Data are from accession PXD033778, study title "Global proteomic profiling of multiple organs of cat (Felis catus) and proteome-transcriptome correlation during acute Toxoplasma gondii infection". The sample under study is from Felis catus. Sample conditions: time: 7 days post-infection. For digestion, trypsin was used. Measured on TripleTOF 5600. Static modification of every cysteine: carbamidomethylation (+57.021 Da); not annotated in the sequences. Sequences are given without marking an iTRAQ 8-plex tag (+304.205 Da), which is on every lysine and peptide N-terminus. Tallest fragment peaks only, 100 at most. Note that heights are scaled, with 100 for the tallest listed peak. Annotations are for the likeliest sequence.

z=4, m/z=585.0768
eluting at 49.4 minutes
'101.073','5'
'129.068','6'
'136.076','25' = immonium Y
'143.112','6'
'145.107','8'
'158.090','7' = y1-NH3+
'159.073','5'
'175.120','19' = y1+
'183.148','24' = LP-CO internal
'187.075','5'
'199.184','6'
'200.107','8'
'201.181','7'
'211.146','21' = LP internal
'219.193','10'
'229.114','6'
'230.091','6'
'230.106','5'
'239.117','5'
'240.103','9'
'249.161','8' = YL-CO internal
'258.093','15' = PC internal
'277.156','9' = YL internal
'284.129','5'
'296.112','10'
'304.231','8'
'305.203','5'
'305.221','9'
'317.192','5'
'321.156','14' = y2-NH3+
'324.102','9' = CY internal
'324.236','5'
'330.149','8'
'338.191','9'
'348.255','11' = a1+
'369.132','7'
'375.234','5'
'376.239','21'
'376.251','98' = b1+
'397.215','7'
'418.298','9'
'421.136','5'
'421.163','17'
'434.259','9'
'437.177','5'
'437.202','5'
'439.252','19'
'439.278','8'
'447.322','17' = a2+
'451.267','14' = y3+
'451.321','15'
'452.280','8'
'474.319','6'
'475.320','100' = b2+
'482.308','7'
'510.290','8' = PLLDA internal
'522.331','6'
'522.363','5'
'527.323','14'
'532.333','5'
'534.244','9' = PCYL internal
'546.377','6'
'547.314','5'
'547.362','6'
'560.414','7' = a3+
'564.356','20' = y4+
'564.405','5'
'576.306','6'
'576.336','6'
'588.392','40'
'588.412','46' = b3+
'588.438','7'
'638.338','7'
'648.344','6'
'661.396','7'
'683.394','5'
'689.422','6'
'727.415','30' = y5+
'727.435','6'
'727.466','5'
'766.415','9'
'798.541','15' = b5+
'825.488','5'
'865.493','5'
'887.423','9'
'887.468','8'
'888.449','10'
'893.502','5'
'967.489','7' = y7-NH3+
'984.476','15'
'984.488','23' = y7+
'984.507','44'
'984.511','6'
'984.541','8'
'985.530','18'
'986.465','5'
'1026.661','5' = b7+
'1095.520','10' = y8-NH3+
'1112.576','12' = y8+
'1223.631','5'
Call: AVLPLLDAQQPCYLLYR
P(correct): 99%
Mods: only the fixed ones
Chemical formula: C101[13C]7H173N26[15N]O28S
Calculated mass: 2336.2869 Da
Precursor error: -3.8 ppm
Intensity explained: 49%
Backbone bonds with an ion: 11 of 16
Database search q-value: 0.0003
Protein: Toll-like receptor 9 (TWF2, A0ABI8A3K9)
Location: 56-72
Neutral mass: 2336.278 Da